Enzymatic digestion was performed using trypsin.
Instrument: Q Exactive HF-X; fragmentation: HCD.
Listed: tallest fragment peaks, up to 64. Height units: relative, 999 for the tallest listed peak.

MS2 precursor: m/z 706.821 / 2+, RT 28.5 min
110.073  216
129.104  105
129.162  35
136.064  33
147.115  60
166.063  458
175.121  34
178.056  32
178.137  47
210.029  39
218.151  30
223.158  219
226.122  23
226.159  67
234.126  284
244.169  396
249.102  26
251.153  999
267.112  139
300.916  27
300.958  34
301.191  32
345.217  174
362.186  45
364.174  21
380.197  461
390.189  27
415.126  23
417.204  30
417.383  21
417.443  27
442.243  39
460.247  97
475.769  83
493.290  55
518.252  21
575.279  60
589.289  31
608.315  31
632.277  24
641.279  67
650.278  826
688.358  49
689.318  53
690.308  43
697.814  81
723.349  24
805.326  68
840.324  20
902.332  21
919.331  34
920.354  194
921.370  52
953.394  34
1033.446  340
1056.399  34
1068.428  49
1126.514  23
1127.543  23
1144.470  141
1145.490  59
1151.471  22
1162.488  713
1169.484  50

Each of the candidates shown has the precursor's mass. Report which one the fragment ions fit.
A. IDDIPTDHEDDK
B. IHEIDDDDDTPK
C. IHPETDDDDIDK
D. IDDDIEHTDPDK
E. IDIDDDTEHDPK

(B)
Matched b and y ions: 3 for A, 14 for B, 5 for C, 3 for D and 3 for E.

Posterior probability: 0.99
Matched peaks: 110.073 is imm. H | 129.104 is y1-H2O+ | 147.115 is y1+ | 223.158 is a2+ | 226.159 is y2-H2O+ | 244.169 is y2+ | 249.102 is HE-H2O internal | 251.153 is b2+ | 267.112 is HE internal | 345.217 is y3+ | 362.186 is b3-H2O+ | 380.197 is b3+ | 460.247 is y4+ | 493.290 is b4+ | 575.279 is y5+ | 608.315 is b5+ | 641.279 is y11-H2O++ | 650.278 is y11++ | 690.308 is y6+ | 697.814 is prec-H2O++ | 805.326 is y7+ | 920.354 is y8+ | 953.394 is b8+ | 1033.446 is y9+ | 1068.428 is b9+ | 1144.470 is y10-H2O+ | 1151.471 is b10-H2O+ | 1162.488 is y10+ | 1169.484 is b10+